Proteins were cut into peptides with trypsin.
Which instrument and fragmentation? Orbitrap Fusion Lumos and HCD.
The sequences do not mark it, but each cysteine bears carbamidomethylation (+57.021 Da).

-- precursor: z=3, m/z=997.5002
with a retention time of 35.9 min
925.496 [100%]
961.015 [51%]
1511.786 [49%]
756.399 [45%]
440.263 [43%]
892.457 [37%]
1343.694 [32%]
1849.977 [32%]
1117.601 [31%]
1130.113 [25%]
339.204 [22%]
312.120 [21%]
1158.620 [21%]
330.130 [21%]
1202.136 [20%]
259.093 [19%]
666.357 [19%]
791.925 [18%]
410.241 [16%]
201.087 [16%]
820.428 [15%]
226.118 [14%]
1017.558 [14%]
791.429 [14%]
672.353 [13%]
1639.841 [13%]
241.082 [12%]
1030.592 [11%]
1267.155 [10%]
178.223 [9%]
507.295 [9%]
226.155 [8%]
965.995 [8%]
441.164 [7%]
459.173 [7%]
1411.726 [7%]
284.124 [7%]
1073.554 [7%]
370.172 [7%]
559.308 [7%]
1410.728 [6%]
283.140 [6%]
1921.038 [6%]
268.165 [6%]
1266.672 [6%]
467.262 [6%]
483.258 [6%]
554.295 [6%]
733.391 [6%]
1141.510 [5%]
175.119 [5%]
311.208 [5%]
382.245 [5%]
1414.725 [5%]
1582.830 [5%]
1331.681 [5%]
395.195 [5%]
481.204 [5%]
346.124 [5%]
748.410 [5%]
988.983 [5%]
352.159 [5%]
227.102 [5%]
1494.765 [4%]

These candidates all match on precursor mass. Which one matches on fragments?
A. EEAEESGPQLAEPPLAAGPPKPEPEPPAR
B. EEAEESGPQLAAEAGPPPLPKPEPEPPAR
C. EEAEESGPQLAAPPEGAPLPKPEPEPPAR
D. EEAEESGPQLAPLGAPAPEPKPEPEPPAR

It is D, EEAEESGPQLAPLGAPAPEPKPEPEPPAR.

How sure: 0.99
Explained peaks:
mz,ion
175.119,y1
201.087,int. EA
226.118,int. PQ
226.155,int. PK
227.102,int. PE
241.082,b2-H2O
259.093,b2
268.165,int. PLG
283.140,int. GPQ
312.120,b3-H2O
330.130,b3
339.204,int. PQL
346.124,int. EES
370.172,int. SGPQ
395.195,int. PAPE
410.241,int. PQLA
440.263,y4
441.164,b4-H2O
459.173,b4
507.295,int. PQLAP
559.308,y10^2+
666.357,y6
672.353,y12^2+
756.399,y14^2+
791.925,y15^2+
820.428,y16^2+
892.457,y8
925.496,y18^2+
961.015,y19^2+
1017.558,y20^2+
1117.601,y10
1130.113,y22^2+
1141.510,b11
1158.620,y23^2+
1202.136,y24^2+
1266.672,y25^2+
1343.694,y12
1414.725,y13
1494.765,y14-NH3
1511.786,y14
1582.830,y15
1639.841,y16
1849.977,y18
1921.038,y19